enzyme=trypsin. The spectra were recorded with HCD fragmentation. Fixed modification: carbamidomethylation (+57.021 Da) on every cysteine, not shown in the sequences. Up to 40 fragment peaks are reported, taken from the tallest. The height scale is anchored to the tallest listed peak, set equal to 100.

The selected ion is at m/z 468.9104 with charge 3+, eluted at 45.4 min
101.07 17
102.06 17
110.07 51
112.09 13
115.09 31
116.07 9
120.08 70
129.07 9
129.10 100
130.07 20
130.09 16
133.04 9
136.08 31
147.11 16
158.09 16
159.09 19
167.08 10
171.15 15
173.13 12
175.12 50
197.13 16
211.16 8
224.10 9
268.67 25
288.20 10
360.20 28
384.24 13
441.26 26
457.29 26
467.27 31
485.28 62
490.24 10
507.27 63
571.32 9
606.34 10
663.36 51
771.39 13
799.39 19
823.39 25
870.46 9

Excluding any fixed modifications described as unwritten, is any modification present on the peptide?
None to report.

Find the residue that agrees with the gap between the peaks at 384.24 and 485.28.
The separation is 101.04, consistent with threonine (T) at residue mass 101.05.

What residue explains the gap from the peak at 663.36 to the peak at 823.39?
The spacing of 160.03 matches cysteine (C) with carbamidomethylation, whose residue mass is 160.03.

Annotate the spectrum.
175.12 -> y1, 360.20 -> y3, 507.27 -> y4, 606.34 -> y5, 663.36 -> y6, 823.39 -> y7, 384.24 -> b4, 485.28 -> b5, 799.39 -> b8, 158.09 -> y1-NH3, 490.24 -> y4-NH3, 467.27 -> b5-H2O, 457.29 -> a5, 771.39 -> a8, 129.07 -> internal-AG, 101.07 -> imm(Q), 112.09 -> imm(R-NH3), 120.08 -> imm(F), 133.04 -> imm(C(cam))

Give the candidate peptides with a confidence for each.
RVAGTPCGVFGQR
Probability: 99%

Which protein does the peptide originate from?
Rho GTPase-activating protein 25 (ARHGAP25, P42331), residues 148 to 160.